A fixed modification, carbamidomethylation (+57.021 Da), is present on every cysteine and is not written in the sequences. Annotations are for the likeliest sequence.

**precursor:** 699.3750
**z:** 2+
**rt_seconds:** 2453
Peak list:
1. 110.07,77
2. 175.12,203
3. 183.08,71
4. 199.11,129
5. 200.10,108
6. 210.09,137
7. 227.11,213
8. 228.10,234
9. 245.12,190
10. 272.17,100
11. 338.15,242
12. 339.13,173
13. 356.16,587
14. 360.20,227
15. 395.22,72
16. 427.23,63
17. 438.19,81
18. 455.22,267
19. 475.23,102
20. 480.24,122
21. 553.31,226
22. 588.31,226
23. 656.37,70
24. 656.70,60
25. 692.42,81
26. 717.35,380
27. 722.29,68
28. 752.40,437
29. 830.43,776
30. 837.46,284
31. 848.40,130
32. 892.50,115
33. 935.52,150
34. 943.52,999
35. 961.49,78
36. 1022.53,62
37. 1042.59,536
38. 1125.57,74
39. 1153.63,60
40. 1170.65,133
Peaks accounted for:
- y8, 943.52
- y7, 830.43
- b3, 356.16
- y9, 1042.59
- y6, 717.35
- b4, 455.22
- b3-18, 338.15
- b2, 228.10
- y3, 360.20
- y5, 588.31
- y1, 175.12
- b3-17, 339.13
- b2-18, 210.09
- y10, 1170.65
- a2, 200.10
- y4, 475.23
- b4-17, 438.19
- a4, 427.23
Suggested sequence: (+26.02)-NSQVILEIDNAR - fair
Neutral mass: 1396.735 Da

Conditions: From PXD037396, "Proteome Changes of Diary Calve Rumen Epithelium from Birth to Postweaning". Sampled organism(s): Bos taurus. Rumen epithelium ground in liquid nitrogen, lysed in urea buffer, reduced, alkylated, acetone precipitated, trypsin digested and C18 desalted. Label-free nanoLC-MS/MS on a C18 column with a Q Exactive HF, data-dependent top-40 HCD. Sample conditions: strain: Holstein; material: rumen epithelium. Protein cleavage by trypsin. Fragmentation was carried out by HCD, with Q Exactive HF as the instrument.